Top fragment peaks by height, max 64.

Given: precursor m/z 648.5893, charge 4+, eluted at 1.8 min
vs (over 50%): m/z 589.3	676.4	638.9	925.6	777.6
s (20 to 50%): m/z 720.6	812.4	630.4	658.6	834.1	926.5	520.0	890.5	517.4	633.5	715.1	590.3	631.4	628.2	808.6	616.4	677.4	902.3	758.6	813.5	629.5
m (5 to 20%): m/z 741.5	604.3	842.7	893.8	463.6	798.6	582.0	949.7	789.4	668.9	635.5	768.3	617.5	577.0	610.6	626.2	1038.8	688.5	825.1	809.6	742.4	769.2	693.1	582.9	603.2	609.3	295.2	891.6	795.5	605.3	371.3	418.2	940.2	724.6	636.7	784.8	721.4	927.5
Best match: LGVENDIALLNYLSSVTLSPTDKE (99%)
Elemental formula: C114H187N27O41 | Calculated monoisotopic mass: 2590.3378 Da | Precursor error: -3.7 ppm | Cleavages seen: 12 of 23 | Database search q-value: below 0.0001 | Observed mass: 2590.328 Da
Assigned peaks: 589.3 [y5] | 295.2 [y5++] | 676.4 [y6] | 789.4 [y7] | 890.5 [y8] | 638.9 [y12++] | 720.6 [y13++] | 777.6 [y14++] | 834.1 [y15++] | 628.2 [b6] | 812.4 [b8] | 925.6 [b9] | 658.6 [b12++] | 715.1 [b13++] | 758.6 [b14++] | 902.3 [b17++] | 795.5 [b8-NH3] | 842.7 [b16-H2O++] | 949.7 [b18-H2O++] | 590.3 [y5 iso1] | 677.4 [y6 iso1] | 813.5 [b8 iso1] | 891.6 [y8 iso1] | 926.5 [b9 iso1]

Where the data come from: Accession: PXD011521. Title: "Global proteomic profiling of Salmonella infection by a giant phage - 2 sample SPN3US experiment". Peptides were generated by digestion with trypsin. Run on LTQ Orbitrap Velos. Fragment masses are of low resolution, good to about 0.5 m/z.